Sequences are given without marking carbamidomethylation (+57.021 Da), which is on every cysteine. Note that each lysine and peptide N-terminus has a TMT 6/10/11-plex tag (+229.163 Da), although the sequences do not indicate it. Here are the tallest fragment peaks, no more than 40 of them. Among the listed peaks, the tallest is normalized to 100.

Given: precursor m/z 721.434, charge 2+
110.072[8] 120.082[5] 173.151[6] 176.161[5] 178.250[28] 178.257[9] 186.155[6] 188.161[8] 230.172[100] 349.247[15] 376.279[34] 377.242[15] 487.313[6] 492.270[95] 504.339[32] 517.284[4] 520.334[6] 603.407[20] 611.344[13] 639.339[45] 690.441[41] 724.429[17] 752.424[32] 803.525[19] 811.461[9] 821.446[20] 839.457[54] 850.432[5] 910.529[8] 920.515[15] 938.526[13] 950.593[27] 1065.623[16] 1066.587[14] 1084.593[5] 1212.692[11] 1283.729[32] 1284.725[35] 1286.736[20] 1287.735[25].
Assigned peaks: 120.082: Imm-F | 230.172: tag ion | 349.247: a1 | 376.279: y1 | 377.242: b1 | 487.313: y2-NH3 | 492.270: b2 | 504.339: y2 | 603.407: y3 | 611.344: a3 | 639.339: b3 | 690.441: y4 | 724.429: a4 | 752.424: b4 | 803.525: y5 | 811.461: a5 | 821.446: b5-H2O | 839.457: b5 | 910.529: a6 | 920.515: b6-H2O | 938.526: b6 | 950.593: y6 | 1065.623: y7 | 1066.587: b7
Rank 1: FDFLSVQK, 99%
PTMs: only the fixed ones
Theoretical neutral mass: 1440.8382 Da
Explained intensity: 76%
Taxon: Desulfitobacterium hafniense
Neutral mass: 1440.853 Da
Order not fixed by the main ion series: none

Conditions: Sample: Desulfitobacterium hafniense DCB-2. Sample details: strain: DCB-2; material: cells; extract: OFF-Gel peptide fraction; fraction: 05. Proteins were proteolysed with trypsin. MS/MS on Orbitrap Fusion Lumos, fragmentation by HCD.